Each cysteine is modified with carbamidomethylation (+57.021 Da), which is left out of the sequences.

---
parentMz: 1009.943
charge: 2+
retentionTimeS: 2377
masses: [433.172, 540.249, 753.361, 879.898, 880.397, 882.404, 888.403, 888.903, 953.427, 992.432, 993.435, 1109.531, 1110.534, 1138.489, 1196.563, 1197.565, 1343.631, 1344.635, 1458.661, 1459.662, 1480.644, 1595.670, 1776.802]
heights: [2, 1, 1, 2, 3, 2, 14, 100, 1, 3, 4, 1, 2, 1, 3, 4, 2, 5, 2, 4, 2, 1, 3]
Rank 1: NEPGYDFSVQENVDMFK
Posterior probability: 99%
Modifications: none; Elemental formula: C89H127N21O31S; Share of listed intensity explained: 20%; Observed mass: 2017.871 Da
Peak annotations:
m/z 540.249: y4+
m/z 753.361: y6+ +NV
m/z 882.404: y7+ +E
m/z 1109.531: y9+ +VQ
m/z 1196.563: y10+ +S
m/z 1343.631: y11+ +F
m/z 1458.661: y12+ +D
m/z 888.403: y15++ +PGY
m/z 993.435: y8-NH3+
m/z 433.172: internal PGYD

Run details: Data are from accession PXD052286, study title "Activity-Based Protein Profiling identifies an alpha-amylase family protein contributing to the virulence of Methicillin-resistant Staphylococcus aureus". organism=Staphylococcus aureus. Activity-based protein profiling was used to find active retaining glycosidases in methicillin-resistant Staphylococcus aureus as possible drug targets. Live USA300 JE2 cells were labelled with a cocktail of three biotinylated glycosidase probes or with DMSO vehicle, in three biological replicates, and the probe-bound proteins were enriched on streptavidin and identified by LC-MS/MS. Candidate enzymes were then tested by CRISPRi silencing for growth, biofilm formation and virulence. Sample details: strain: USA300 JE2; material: cells; medium: tryptic soy agar with 100 mM MgCl2; time: 24 h growth; extract: streptavidin enrichment of probe-labelled proteins. Proteolysis was carried out with trypsin. The spectra come from LTQ Orbitrap, and fragmentation was by CID.